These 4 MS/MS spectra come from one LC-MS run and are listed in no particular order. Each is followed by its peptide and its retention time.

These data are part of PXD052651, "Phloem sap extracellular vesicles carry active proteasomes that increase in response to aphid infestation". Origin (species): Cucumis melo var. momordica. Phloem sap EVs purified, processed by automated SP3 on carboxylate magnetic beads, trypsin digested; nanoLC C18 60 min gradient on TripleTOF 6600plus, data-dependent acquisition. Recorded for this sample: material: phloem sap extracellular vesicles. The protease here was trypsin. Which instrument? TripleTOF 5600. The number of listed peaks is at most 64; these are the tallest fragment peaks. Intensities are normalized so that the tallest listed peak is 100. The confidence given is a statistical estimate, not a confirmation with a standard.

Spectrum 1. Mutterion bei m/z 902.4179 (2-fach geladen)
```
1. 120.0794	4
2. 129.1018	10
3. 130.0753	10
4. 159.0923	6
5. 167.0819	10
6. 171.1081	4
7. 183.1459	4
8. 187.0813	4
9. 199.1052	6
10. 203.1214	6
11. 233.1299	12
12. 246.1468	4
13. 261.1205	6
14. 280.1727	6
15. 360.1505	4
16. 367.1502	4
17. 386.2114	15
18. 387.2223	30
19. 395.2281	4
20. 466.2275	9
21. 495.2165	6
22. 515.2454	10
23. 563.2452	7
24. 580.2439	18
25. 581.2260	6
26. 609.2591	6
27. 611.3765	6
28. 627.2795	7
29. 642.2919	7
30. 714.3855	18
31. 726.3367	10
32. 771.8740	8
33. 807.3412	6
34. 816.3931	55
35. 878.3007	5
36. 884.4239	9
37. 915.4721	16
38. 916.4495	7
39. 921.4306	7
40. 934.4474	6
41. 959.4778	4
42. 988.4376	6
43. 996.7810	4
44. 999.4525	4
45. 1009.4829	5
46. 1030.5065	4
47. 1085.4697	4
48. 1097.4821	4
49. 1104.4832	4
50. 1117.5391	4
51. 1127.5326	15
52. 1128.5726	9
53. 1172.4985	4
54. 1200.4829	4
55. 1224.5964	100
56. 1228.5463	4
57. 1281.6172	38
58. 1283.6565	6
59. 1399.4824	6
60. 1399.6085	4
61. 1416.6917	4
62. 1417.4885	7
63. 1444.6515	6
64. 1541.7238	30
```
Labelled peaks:
386.2114 → y3 +PNR
816.3931 → y7
915.4721 → y8 +V
1030.5065 → y9 +D
1127.5326 → y10 +P
1224.5964 → y11 +P
1281.6172 → y12 +G
1541.7238 → y14 +PY
360.1505 → b3 +FDP
580.2439 → b5 +YG
988.4376 → b9
233.1299 → internal PY-CO
261.1205 → internal PY
466.2275 → internal PDVPG
627.2795 → internal PYGPPD
120.0794 → immonium F
Top candidate: FDPYGPPDVPGFEPNR
Confidence in the match: 0.99
Eluted at 33.6 min

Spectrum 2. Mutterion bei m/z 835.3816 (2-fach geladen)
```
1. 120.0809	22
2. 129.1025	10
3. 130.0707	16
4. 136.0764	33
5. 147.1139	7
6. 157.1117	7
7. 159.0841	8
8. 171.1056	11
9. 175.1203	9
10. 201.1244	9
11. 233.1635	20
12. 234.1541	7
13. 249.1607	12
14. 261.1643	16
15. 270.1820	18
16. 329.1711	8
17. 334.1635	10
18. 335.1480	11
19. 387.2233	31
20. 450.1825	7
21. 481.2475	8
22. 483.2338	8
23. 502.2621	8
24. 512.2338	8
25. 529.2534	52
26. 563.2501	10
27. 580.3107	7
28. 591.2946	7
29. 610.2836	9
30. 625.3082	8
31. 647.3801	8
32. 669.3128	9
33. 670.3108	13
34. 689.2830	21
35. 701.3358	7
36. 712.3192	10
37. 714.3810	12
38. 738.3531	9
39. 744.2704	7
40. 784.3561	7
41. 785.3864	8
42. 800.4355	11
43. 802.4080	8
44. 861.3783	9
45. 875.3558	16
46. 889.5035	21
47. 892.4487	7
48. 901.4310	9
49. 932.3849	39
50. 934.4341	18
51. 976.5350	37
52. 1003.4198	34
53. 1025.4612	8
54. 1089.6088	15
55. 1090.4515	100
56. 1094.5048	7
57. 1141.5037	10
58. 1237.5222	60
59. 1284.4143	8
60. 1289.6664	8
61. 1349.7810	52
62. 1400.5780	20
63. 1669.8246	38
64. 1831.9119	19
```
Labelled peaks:
175.1203 → y1 +R
335.1480 → y2 +C(cam)
529.2534 → y4 +PP
689.2830 → y5 +C(cam)
875.3558 → y6 +W
932.3849 → y7 +G
1003.4198 → y8 +A
1090.4515 → y9 +S
1237.5222 → y10 +F
1400.5780 → y11 +Y
270.1820 → b3 +VGL
580.3107 → b5 +YF
1141.5037 → b10
512.2338 → y4-NH3
129.1025 → a2
120.0809 → immonium F
136.0764 → immonium Y
Top candidate: VGLYFSAGWC(cam)PPC(cam)R
Confidence in the match: 0.99
Eluted at 35.9 min

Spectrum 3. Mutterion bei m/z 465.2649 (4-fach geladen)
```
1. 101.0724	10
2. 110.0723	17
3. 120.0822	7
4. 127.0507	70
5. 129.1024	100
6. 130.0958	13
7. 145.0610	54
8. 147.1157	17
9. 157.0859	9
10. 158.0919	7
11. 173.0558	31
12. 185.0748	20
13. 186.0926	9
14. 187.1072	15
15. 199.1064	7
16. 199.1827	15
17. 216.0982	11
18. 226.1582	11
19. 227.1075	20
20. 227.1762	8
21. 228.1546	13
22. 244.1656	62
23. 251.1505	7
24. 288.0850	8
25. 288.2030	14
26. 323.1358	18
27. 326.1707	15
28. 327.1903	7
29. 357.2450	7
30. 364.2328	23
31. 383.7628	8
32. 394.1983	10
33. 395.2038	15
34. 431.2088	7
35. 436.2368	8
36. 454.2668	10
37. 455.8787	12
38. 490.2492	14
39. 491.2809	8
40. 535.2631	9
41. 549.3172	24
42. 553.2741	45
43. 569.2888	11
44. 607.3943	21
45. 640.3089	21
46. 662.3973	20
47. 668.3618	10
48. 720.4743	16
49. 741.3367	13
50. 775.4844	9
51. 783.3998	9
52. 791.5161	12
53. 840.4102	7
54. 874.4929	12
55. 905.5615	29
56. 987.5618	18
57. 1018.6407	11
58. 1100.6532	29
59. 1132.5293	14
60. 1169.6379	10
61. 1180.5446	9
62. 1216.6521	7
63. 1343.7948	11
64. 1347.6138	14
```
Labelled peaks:
147.1157 → y1 +K
244.1656 → y2 +P
357.2450 → y3 +I
607.3943 → y5 +HL
720.4743 → y6 +L
791.5161 → y7 +A
905.5615 → y8 +N
1018.6407 → y9 +I
1343.7948 → y12 +PEV
173.0558 → b2 +GD
288.0850 → b3 +D
741.3367 → b7
840.4102 → b8 +V
129.1024 → y1-H2O
145.0610 → a2
326.1707 → internal PEV
364.2328 → internal LHL
454.2668 → internal VKPE
110.0723 → immonium H
Top candidate: GDDVKPEVINALHLIPK
Confidence in the match: 0.99
Eluted at 34.3 min

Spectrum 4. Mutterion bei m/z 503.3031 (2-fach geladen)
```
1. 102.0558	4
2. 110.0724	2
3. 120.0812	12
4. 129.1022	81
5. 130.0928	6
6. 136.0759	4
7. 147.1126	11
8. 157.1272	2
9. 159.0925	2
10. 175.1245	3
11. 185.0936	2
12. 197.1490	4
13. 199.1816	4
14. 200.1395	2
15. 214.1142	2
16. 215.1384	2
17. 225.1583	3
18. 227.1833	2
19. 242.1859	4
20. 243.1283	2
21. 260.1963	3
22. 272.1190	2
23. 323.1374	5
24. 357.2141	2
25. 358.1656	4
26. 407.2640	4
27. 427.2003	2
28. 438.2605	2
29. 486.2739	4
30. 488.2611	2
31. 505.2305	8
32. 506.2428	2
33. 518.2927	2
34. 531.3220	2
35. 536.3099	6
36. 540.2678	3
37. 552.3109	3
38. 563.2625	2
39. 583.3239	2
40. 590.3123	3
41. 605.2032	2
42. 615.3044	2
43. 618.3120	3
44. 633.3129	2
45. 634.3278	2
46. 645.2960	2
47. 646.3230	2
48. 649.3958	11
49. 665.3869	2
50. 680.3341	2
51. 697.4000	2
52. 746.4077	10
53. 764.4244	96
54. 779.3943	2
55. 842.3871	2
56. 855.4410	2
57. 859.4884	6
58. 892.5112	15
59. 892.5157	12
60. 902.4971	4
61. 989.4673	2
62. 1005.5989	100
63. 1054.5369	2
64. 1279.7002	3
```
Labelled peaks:
147.1126 → y1 +K
260.1963 → y2 +I
407.2640 → y3 +F
536.3099 → y4 +E
649.3958 → y5 +I
764.4244 → y6 +D
892.5157 → y7 +K
242.1859 → b2 +LK
357.2141 → b3 +D
746.4077 → b6 +IEF
859.4884 → b7 +I
129.1022 → y1-H2O
518.2927 → y4-H2O
225.1583 → b2-NH3
1005.5989 → prec
505.2305 → internal DIEF
102.0558 → immonium E
120.0812 → immonium F
Top candidate: LKDIEFIK
Confidence in the match: 0.99
Eluted at 26.7 min